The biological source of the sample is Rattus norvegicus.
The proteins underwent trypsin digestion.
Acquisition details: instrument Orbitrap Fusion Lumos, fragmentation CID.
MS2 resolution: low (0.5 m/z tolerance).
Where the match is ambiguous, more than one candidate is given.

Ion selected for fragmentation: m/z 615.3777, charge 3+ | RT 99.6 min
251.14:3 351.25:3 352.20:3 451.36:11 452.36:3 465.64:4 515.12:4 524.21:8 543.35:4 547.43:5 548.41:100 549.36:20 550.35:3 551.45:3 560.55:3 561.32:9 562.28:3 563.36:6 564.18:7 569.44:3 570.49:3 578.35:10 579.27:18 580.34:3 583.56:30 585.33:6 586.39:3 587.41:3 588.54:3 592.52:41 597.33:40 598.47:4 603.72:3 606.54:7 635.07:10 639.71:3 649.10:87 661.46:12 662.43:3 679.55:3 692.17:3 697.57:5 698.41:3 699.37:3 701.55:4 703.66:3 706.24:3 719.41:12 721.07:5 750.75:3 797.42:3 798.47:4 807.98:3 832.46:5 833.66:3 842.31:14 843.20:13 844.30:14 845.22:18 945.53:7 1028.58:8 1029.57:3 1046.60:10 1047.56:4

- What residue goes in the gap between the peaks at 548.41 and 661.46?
  For a gap of 113.05, the match is leucine or isoleucine (L/I), with residue mass 113.08.

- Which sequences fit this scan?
  [TMTpro]-EGIDILTHLPK[TMTpro]
Confidence: confident

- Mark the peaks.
  y1: 451.36
y2: 548.41
y3: 661.46
y4: 798.47
y7²⁺: 563.36
b4: 719.41
b5: 832.46
b6: 945.53
b7: 1046.60
b7²⁺: 524.21
b8²⁺: 592.52
b9²⁺: 649.10
b7-H2O: 1028.58
b8-H2O²⁺: 583.56
y1 isotope: 452.36
y2 isotope: 549.36
y3 isotope: 662.43
b5 isotope: 833.66
b7-H2O isotope: 1029.57
b7 isotope: 1047.56

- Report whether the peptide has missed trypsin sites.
  No missed cleavages.